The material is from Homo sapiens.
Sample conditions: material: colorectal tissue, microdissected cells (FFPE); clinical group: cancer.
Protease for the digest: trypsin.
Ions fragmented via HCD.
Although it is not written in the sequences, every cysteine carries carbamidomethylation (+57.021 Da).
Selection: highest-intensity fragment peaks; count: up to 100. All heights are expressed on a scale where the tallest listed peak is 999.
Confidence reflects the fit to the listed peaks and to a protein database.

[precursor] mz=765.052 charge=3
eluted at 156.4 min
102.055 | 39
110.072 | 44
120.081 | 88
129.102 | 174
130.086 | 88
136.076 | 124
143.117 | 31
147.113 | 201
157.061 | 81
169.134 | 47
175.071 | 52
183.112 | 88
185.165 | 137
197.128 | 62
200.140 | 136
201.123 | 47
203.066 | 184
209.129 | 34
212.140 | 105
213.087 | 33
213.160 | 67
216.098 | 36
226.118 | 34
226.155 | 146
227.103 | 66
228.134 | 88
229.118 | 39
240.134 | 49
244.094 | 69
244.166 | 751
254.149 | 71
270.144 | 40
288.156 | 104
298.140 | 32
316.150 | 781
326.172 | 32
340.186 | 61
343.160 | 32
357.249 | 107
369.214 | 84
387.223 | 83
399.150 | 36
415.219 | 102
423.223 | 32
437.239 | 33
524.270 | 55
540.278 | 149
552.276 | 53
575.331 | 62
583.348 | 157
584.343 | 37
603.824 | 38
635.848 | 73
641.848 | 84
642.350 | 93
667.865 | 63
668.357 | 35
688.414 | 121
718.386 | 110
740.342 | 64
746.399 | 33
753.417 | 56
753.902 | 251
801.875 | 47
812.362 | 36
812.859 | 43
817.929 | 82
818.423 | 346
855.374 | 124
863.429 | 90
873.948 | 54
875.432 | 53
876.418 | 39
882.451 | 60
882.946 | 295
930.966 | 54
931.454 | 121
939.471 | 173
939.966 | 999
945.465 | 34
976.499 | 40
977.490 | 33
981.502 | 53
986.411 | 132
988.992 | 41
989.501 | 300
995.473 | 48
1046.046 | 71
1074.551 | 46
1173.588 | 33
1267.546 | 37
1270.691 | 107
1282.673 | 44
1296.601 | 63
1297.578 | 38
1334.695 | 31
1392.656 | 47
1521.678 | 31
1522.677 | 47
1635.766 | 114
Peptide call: SDLVNEEATGQ(deam)FRVYPELPK, probability 0.99
PTMs: deamidation on Q11
Chemical formula: C102H157N25O35
Calculated monoisotopic mass: 2292.1274 Da
Matched intensity: 63%
From protein: Cell adhesion molecule CEACAM5 (CEACAM5, P06731)
Protein's organism: Homo sapiens
Neutral mass: 2292.134 Da
Stretches of unproven order: S1-D2, G10-Y15, P16-E17
Fragment matches:
* 102.055 = imm(E)
* 120.081 = imm(F)
* 129.102 = y1-H2O
* 130.086 = y1-NH3
* 136.076 = imm(Y)
* 147.113 = y1
* 175.071 = a2
* 185.165 = LV-CO internal
* 201.123 = DL-CO internal
* 203.066 = b2
* 213.160 = LV internal
* 216.098 = NE-CO internal
* 226.155 = y2-H2O
* 227.103 = PE internal
* 229.118 = DL internal
* 244.094 = NE internal
* 244.166 = y2
* 288.156 = a3
* 298.140 = b3-H2O
* 316.150 = b3
* 340.186 = PEL internal
* 343.160 = VNE internal
* 357.249 = y3
* 387.223 = a4
* 415.219 = b4
* 437.239 = PELP internal
* 583.348 = y5
* 667.865 = y11^2
* 718.386 = y12^2
* 753.902 = y13^2
* 818.423 = y14^2
* 873.948 = y15-H2O^2
* 882.946 = y15^2
* 930.966 = y16-H2O^2
* 931.454 = y16-NH3^2
* 939.966 = y16^2
* 989.501 = y17^2
* 1046.046 = y18^2